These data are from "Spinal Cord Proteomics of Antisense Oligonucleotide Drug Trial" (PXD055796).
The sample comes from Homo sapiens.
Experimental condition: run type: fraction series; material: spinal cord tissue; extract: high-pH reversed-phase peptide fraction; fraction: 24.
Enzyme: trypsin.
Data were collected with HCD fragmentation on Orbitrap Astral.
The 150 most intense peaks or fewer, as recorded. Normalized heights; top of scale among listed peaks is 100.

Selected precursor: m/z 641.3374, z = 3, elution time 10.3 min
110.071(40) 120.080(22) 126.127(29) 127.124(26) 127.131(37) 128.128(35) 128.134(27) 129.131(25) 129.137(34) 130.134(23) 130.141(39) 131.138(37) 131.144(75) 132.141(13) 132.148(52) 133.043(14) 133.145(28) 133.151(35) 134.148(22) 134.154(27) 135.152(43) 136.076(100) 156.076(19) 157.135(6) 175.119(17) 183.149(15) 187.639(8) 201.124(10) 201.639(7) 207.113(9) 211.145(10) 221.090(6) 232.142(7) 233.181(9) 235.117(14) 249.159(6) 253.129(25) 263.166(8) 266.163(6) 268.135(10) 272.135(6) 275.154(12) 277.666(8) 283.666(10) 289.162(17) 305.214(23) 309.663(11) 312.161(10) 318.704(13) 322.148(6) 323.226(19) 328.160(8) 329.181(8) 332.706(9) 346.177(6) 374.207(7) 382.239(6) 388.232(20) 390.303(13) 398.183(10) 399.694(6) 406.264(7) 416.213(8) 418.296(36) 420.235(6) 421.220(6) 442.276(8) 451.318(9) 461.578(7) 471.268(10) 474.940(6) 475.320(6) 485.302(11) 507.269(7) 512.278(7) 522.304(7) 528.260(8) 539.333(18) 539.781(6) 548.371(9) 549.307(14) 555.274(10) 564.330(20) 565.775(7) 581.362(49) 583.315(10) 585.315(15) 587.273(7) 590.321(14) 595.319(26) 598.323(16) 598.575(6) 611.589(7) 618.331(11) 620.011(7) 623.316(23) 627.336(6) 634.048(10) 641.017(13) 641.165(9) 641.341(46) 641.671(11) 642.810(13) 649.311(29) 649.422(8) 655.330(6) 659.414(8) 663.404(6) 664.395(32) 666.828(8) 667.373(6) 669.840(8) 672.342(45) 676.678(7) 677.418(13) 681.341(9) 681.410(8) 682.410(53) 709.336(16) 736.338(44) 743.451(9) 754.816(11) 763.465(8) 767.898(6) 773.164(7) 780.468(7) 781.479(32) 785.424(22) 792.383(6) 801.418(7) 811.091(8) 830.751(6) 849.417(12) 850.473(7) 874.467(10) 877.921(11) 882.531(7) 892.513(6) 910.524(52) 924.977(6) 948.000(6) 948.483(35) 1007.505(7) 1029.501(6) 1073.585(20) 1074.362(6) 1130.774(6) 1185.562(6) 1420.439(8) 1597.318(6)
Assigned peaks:
m/z 126.13: reporter
m/z 127.12: reporter
m/z 127.13: reporter
m/z 128.13: reporter
m/z 128.13: reporter
m/z 129.13: reporter
m/z 129.14: reporter
m/z 130.13: reporter
m/z 130.14: reporter
m/z 131.14: reporter
m/z 131.14: reporter
m/z 132.14: reporter
m/z 132.15: reporter
m/z 133.15: reporter
m/z 133.15: reporter
m/z 134.15: reporter
m/z 134.15: reporter
m/z 135.15: reporter
m/z 136.08: Y immonium
m/z 175.12: y1
m/z 232.14: y2
m/z 268.14: y5 2+
m/z 272.14: y3-NH3
m/z 289.16: y3
m/z 305.21: cleaved tag
m/z 388.23: y4
m/z 390.30: a1
m/z 416.21: y8-H2O 2+
m/z 418.30: b1
m/z 471.27: y5-CH4SO
m/z 581.36: b2
m/z 585.32: y6-CH4SO
m/z 641.34: precursor 3+
m/z 641.67: precursor 3+ M+1
m/z 649.31: y6
m/z 664.40: b3-H2O
m/z 672.34: y7-CH4SO
m/z 682.41: b3
m/z 736.34: y7
m/z 763.47: b4-H2O
m/z 781.48: b4
m/z 785.42: y8-CH4SO
m/z 849.42: y8
m/z 882.53: a5
m/z 892.51: b5-H2O
m/z 910.52: b5
m/z 1073.59: b6
Top candidate: [TMTpro]-LYTVEYLSNM[Oxidation]VGGR
Reliability: 0.99
PTMs: a TMTpro tag on the N-terminus and oxidation on M10; Chemical formula: C79[13C]7H137N19[15N]2O26S; Intensity explained: 57%; Protein: Bleomycin hydrolase (BLMH, Q13867); Order taken from the database: none